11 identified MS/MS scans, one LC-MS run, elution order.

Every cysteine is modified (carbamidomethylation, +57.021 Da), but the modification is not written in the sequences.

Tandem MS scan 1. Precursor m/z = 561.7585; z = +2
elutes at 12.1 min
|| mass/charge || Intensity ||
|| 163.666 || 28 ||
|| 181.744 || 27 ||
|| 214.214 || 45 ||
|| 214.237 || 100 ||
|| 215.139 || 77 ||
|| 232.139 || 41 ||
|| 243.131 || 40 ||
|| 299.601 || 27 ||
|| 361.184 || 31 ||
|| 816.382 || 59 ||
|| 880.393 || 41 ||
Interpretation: LEDEM[Oxidation]KEGR 0.90
Calculated monoisotopic mass: 1121.5023 Da
Precursor error: +0.1 ppm
Protein: Alpha-crystallin (hspX, P9WMK1)
Species: Mycobacterium tuberculosis
Residues whose order the peaks leave open: L1-E2, D3-K6, G8-R9
Ion assignments: {"215.139": "a2", "816.382": "y7-64", "880.393": "y7", "232.139": "y2", "243.131": "b2", "361.184": "y3"}

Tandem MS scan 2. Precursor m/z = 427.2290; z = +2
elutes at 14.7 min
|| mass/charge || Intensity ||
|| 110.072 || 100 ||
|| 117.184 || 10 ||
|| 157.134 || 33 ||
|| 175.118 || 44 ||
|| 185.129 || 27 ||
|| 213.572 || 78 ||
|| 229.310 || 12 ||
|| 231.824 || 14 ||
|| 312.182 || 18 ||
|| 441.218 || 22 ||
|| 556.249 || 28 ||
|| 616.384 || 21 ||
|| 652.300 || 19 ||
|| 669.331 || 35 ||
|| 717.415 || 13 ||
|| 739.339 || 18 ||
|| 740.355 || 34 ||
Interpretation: IALDEHR 0.99
Calculated monoisotopic mass: 852.4454 Da
Precursor error: -2.2 ppm
Protein: Putative monooxygenase Rv0793 (Rv0793, O86332)
Species: Mycobacterium tuberculosis
Residues whose order the peaks leave open: none
Ion assignments: {"110.072": "Imm-H", "175.118": "y1", "669.331": "y5", "740.355": "y6", "157.134": "a2", "556.249": "y4", "185.129": "b2", "441.218": "y3", "652.300": "y5-17", "312.182": "y2"}

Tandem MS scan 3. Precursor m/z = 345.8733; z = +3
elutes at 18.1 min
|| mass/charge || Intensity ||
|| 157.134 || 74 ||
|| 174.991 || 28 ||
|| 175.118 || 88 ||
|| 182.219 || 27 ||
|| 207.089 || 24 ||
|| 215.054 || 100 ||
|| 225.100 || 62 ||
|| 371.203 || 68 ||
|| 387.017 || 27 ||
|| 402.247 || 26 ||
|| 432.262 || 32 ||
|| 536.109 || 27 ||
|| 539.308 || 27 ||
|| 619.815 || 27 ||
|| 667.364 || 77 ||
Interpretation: LAAIGAHVQR 0.90
Calculated monoisotopic mass: 1034.5985 Da
Precursor error: -0.4 ppm
Protein: Acyl-AMP synthetase (fadD31, A0A0E7Z9C5)
Species: Mycobacterium tuberculosis
Residues whose order the peaks leave open: L1-I4, G5-A6, V8-Q9
Ion assignments: {"175.118": "y1", "667.364": "y6", "157.134": "a2", "539.308": "y4", "402.247": "y3"}

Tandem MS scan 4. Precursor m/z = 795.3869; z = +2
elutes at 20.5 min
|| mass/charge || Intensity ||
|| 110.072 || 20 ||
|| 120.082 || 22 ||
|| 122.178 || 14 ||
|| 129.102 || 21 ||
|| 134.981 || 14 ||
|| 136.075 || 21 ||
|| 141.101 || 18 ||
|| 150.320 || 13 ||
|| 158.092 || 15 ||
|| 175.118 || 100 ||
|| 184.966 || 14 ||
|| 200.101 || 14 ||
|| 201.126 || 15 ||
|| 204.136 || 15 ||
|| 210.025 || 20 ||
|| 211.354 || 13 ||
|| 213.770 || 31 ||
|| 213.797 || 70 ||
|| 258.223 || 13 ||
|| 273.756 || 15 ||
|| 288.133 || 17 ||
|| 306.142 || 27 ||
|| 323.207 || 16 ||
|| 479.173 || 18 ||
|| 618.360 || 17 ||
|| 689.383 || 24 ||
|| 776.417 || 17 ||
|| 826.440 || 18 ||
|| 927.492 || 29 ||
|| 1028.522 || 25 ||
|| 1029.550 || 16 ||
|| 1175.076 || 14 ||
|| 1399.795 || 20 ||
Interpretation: SGSSGWTTHATATVAR 0.90
Calculated monoisotopic mass: 1588.7594 Da
Precursor error: -0.1 ppm
Protein: Phenolphthiocerol/phthiocerol polyketide synthase subunit C (ppsC, P96202)
Species: Mycobacterium tuberculosis
Residues whose order the peaks leave open: S1-W6, T11-A15
Ion assignments: {"175.118": "y1", "927.492": "y9", "1028.522": "y10", "689.383": "y7", "110.072": "Imm-H", "826.440": "y8", "618.360": "y6", "158.092": "y1-17"}

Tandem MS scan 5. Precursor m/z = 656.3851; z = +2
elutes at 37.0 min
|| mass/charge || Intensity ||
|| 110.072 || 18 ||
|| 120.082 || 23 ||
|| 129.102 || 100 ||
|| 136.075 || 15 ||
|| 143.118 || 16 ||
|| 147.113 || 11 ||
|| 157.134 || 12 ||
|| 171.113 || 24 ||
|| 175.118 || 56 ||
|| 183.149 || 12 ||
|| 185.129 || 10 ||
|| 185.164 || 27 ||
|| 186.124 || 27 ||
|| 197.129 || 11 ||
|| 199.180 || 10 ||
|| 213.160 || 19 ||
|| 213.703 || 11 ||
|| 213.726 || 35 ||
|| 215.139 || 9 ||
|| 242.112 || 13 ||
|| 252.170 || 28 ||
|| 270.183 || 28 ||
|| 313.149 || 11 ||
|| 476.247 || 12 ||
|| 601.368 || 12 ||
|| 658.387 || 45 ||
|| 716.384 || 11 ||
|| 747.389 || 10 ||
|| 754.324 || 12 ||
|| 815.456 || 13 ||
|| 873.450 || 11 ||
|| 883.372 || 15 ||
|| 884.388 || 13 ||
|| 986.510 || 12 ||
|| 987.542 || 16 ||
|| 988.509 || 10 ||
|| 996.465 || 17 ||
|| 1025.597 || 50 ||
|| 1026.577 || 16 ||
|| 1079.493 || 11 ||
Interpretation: TGKPLVDVIVDR 0.90
Calculated monoisotopic mass: 1310.7558 Da
Precursor error: -0.1 ppm
Residues whose order the peaks leave open: T1-K3, P4-L5, V8-D11
Ion assignments: {"175.118": "y1", "1025.597": "y9", "815.456": "y7", "601.368": "y5", "716.384": "y6"}

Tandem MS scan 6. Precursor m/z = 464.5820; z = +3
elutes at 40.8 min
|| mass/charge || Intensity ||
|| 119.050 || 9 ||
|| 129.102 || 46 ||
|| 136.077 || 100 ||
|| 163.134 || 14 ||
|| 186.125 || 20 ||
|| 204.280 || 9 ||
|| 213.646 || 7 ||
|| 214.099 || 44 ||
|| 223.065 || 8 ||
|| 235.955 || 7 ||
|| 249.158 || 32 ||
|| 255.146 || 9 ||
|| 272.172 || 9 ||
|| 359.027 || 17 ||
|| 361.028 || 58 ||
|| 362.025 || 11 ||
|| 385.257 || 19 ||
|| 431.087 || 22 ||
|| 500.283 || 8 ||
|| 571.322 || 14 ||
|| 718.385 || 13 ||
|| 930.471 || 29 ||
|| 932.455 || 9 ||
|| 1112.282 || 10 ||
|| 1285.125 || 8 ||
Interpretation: YIGKPDFADLPR 0.99
Calculated monoisotopic mass: 1390.7245 Da
Precursor error: -0.2 ppm
Protein: Sulfite reductase [ferredoxin] (sir, P9WJ03)
Species: Mycobacterium tuberculosis
Residues whose order the peaks leave open: Y1-K4, P5-D6, P11-R12
Ion assignments: {"136.077": "Imm-Y", "249.158": "a2", "930.471": "y8", "186.125": "int GK", "385.257": "y3", "571.322": "y5", "718.385": "y6", "272.172": "y2", "255.146": "y2-17", "500.283": "y4"}

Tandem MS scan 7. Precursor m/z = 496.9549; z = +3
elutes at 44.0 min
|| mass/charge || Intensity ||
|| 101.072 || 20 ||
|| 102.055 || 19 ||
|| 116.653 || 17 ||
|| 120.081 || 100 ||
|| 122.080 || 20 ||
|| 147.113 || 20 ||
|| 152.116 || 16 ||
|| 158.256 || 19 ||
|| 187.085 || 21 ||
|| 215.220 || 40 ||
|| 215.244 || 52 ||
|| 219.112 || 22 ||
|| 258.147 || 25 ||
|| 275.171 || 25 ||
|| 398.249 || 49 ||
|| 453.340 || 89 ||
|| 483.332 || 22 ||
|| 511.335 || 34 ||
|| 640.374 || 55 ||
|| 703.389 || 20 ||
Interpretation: RLQIEFSQVIQK 0.90
Calculated monoisotopic mass: 1487.8460 Da
Precursor error: -2.1 ppm
Protein: 2-isopropylmalate synthase (leuA, P9WQB3)
Species: Mycobacterium tuberculosis
Residues whose order the peaks leave open: R1-Q3, F6-I10
Ion assignments: {"120.081": "Imm-F", "640.374": "b5", "398.249": "b3", "511.335": "b4", "275.171": "y2", "258.147": "y2-17", "147.113": "y1", "101.072": "Imm-Q", "102.055": "Imm-E"}

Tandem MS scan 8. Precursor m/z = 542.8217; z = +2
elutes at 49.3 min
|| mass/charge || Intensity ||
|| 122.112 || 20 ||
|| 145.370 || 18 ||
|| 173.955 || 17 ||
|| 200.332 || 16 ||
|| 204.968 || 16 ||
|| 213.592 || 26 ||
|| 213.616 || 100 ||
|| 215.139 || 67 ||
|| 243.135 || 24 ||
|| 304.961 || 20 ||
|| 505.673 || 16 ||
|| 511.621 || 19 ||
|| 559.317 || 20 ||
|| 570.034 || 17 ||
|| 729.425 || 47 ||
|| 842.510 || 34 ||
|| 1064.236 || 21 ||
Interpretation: EILGIAEAIR 0.90
Calculated monoisotopic mass: 1083.6288 Da
Precursor error: +0.0 ppm
Residues whose order the peaks leave open: E1-I2, G4-I5, A6-R10
Ion assignments: {"215.139": "a2", "729.425": "y7", "842.510": "y8", "243.135": "b2", "559.317": "y5"}

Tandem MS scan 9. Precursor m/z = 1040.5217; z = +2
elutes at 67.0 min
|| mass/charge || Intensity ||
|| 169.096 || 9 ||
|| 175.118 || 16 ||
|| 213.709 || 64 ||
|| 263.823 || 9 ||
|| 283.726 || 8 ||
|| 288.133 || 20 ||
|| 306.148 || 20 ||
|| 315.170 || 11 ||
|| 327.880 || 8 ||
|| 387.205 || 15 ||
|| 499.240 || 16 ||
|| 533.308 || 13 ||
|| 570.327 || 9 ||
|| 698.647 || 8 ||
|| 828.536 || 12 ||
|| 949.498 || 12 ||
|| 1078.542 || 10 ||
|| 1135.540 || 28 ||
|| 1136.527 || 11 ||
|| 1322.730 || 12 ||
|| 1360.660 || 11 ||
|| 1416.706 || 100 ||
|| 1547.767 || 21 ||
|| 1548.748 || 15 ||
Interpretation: AFSVQMPALGESVTEGTVTR 0.90
Calculated monoisotopic mass: 2079.0307 Da
Precursor error: -0.9 ppm
Protein: Dihydrolipoyllysine-residue acetyltransferase component of pyruvate dehydrogenase complex (dlaT, P9WIS7)
Species: Mycobacterium tuberculosis
Residues whose order the peaks leave open: A1-S3, V4-M6, P7-L9, S12-E15, G16-T19
Ion assignments: {"1416.706": "y14", "1135.540": "y11", "1547.767": "b15", "288.133": "b3-18", "306.148": "b3", "175.118": "y1", "387.205": "b4-18", "533.308": "y5", "949.498": "y9", "315.170": "int SVQ", "1078.542": "y10"}

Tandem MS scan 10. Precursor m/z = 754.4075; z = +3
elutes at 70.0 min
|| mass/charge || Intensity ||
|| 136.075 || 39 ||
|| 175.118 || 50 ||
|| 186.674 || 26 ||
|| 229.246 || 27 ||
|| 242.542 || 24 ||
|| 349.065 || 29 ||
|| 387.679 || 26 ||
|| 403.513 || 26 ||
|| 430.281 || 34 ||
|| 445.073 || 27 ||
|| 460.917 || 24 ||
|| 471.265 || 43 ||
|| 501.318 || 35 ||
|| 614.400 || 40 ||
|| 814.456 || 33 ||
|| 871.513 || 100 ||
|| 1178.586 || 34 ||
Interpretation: YQYRPEPPFVLGAEIAGVVR 0.90
Calculated monoisotopic mass: 2260.2004 Da
Precursor error: +0.1 ppm
Protein: NADPH quinone oxidoreductase (fadB4, A0A045JB82)
Species: Mycobacterium tuberculosis
Residues whose order the peaks leave open: Y1-F9, V10-L11, G12-E14, G17-V19
Ion assignments: {"871.513": "y9", "175.118": "y1", "614.400": "y6", "136.075": "Imm-Y", "501.318": "y5", "430.281": "y4", "1178.586": "b9"}

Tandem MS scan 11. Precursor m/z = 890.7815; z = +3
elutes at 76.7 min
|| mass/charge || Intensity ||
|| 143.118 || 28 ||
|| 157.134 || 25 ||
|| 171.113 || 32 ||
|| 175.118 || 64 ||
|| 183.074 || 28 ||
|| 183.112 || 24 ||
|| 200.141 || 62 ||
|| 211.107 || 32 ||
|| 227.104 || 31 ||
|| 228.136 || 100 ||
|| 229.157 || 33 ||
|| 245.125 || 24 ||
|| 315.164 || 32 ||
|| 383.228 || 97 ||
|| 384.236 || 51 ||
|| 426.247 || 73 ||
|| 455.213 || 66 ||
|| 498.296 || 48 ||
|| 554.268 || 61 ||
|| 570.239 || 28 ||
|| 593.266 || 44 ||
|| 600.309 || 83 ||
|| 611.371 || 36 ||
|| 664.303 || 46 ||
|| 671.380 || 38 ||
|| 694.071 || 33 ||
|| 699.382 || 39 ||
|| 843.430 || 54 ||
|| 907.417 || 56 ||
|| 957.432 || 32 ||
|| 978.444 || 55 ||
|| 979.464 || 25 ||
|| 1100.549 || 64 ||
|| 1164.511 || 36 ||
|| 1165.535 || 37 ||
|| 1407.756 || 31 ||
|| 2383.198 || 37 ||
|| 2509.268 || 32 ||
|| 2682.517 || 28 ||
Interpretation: GLVDLLGADPELDVVGEAGSVAEAM[Oxidation]AR 0.90
Calculated monoisotopic mass: 2669.3218 Da
Precursor error: +0.3 ppm
Protein: DNA-binding transcriptional activator DevR/DosR (devR, P9WMF9)
Species: Mycobacterium tuberculosis
Residues whose order the peaks leave open: G1-L2, V3-L5, G7-V14, G19-V21, E23-A26
Ion assignments: {"600.309": "y6-64", "455.213": "int DPEL", "175.118": "y1", "554.268": "y11^2", "907.417": "y9", "978.444": "y10", "843.430": "y9-64", "498.296": "b5", "664.303": "y6", "593.266": "y5", "1164.511": "y12", "611.371": "b6", "957.432": "y19-18^2", "171.113": "b2", "315.164": "int AGSV", "1407.756": "b14", "143.118": "a2"}

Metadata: The analysed material came from Mycobacterium tuberculosis. The sample: material: cells; medium: Middlebrook 7H9 with OADC; extract: whole-cell lysate, in-gel trypsin digest. The protein sample was treated with trypsin for digestion. Instrument of acquisition: Q Exactive.